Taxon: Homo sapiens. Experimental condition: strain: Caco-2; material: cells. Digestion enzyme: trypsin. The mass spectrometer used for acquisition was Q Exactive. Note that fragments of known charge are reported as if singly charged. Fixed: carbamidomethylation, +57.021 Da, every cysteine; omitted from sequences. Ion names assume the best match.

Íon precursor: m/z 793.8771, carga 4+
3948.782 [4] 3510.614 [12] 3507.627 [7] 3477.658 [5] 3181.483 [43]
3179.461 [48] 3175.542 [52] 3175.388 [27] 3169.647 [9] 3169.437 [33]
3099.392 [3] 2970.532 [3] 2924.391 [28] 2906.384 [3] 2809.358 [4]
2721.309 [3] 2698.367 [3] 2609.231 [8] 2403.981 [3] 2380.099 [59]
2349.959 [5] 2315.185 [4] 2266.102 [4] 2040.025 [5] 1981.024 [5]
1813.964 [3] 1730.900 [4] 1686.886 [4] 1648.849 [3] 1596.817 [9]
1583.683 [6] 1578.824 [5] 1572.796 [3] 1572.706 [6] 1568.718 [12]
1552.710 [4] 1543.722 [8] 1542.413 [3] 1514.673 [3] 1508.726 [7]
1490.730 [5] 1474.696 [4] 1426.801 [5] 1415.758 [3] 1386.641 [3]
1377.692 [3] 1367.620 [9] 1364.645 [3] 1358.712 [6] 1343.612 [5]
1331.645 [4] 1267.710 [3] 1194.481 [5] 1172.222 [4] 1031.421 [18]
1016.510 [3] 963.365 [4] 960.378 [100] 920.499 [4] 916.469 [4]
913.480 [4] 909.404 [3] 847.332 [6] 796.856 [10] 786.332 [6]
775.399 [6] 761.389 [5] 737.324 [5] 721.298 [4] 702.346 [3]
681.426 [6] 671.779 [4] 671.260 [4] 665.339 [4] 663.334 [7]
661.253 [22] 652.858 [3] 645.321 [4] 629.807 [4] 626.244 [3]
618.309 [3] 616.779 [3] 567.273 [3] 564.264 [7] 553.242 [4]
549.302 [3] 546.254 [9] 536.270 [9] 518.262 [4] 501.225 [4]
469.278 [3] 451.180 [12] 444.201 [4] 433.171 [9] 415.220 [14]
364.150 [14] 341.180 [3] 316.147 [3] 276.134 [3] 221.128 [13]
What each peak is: y3 +HCK at 444.201 | y4 +G at 501.225 | y5 +C at 661.253 | y6 +W at 847.332 | y7 +P(+15.99) at 960.378 | y8 +A at 1031.421 | y9 +Y at 1194.481 | y12 +IEF at 1583.683 | y21 at 2609.231 | y23 +SI at 2809.358 | y24 +D at 2924.391 | b3 +TFD at 364.150 | b4 +S at 451.180 | b5 +I at 564.264 | b6 +V at 663.334 | b8 +MD at 909.404 | b12 at 1377.692 | b16^2+ at 916.469 | y24-18 at 2906.384 | b4-18 at 433.171 | b5-18 at 546.254 | b6-18 at 645.321 | b14-17 at 1572.796 | b16-18 at 1813.964 | a2 at 221.128 | a5 at 536.270 | int. DSI at 316.147 | int. DPK at 341.180 | int. DSIV at 415.220 | int. DPKK at 469.278 | int. PKKDVL at 681.426
Candidates:
#1 TFDSIVMDPKKDVLIEFYAP(+15.99)WCGHCK | strong
#2 TFDSIVMDPKKDVLIEFYAPW(+15.99)CGHCK | very weak
The peaks do not settle the modification site.
Mods: oxidation on P20 | Elemental formula: C144H214N34O41S3 | Monoisotopic mass: 3171.4868 Da | Intensity explained: 38% | Bonds covered: 16 of 25 | Taxon: Homo sapiens | Measured neutral mass: 3171.479 Da